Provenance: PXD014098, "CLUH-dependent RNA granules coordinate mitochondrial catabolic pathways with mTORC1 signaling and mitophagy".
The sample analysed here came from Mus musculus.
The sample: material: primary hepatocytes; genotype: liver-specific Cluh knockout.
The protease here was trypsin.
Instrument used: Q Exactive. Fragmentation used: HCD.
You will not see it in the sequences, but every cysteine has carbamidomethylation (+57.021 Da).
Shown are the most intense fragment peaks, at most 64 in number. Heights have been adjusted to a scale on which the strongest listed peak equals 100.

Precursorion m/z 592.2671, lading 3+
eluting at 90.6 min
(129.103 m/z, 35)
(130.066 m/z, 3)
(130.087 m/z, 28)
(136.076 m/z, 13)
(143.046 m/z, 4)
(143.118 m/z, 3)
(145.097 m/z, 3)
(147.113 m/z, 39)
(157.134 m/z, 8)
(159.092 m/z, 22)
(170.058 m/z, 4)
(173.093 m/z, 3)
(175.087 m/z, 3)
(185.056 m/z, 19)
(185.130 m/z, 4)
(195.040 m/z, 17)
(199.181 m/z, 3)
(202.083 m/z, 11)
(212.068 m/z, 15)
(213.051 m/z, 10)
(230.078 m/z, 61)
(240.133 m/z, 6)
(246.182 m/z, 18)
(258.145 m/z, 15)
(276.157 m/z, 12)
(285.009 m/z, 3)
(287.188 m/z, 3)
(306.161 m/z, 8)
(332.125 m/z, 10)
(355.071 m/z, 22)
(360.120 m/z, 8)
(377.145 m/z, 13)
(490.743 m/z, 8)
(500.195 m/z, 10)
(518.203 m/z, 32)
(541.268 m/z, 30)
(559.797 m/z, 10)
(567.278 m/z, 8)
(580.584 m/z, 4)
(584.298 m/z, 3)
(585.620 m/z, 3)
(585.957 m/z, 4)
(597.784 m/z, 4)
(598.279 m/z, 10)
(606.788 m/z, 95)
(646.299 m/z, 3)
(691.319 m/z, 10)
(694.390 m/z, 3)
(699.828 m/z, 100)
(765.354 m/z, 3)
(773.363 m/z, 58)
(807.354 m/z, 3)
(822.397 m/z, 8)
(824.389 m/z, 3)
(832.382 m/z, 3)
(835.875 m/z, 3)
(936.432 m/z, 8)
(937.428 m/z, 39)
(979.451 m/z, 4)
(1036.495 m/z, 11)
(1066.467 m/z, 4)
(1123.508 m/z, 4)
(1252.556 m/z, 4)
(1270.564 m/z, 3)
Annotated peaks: 129.103: y1-H2O, 130.066: y2-NH3(2+), 130.087: y1-NH3, 136.076: immonium Y, 147.113: y1, 159.092: immonium W, 202.083: a2, 212.068: b2-H2O, 213.051: b2-NH3, 230.078: b2, 258.145: y2-H2O, 276.157: y2, 360.120: b3-NH3, 377.145: b3, 490.743: y7(2+), 541.268: y8(2+), 567.278: y4, 597.784: y9-H2O(2+), 598.279: y9-NH3(2+), 606.788: y9(2+), 691.319: y10-NH3(2+), 699.828: y10(2+), 773.363: y11(2+), 807.354: y6-NH3
What it could be: {"DNFWMTRQEYQEK": "high"}
PTMs: none
Mass error: +0.8 ppm
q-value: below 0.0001
From protein: Actin-related protein 2 (Actr2, P61161)
Residues: 369-381
Observed mass: 1773.779 Da
Order not shown by the fragments: D1-N2, R7-E9, Y10-Q11